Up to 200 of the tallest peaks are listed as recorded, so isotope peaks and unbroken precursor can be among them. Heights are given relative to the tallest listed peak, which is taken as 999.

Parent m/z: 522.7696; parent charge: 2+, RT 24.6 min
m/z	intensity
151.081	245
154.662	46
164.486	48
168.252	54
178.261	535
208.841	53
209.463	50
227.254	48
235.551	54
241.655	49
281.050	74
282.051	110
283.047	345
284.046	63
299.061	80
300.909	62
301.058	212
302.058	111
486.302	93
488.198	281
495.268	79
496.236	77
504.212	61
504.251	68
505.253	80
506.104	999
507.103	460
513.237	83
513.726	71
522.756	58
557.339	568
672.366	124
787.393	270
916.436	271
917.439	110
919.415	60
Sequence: KEDDAPRTI - high, 99%
Modifications: none
Chemical formula: C43H73N13O17
Bond coverage: 5 of 8
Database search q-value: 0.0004
Protein: Transcriptional repressor protein YY1 (YY1, P25490)
Precursor neutral mass: 1043.525 Da
Order taken from the database: P6-I9
Ion assignments: y4+ 486.302; b4+ 488.198; y5+ 557.339; y6+ 672.366; y7+ 787.393; y8+ 916.436; y8+ isotope 917.439

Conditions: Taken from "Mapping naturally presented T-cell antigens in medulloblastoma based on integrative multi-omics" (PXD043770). The sample analysed here came from Homo sapiens. Experimental condition: material: brain tumor tissue; clinical group: medulloblastoma; extract: HLA class I immunoprecipitation (W6/32). The experiment did not involve protease digestion of the sample. Instrument and fragmentation method: Orbitrap Fusion Lumos, CID.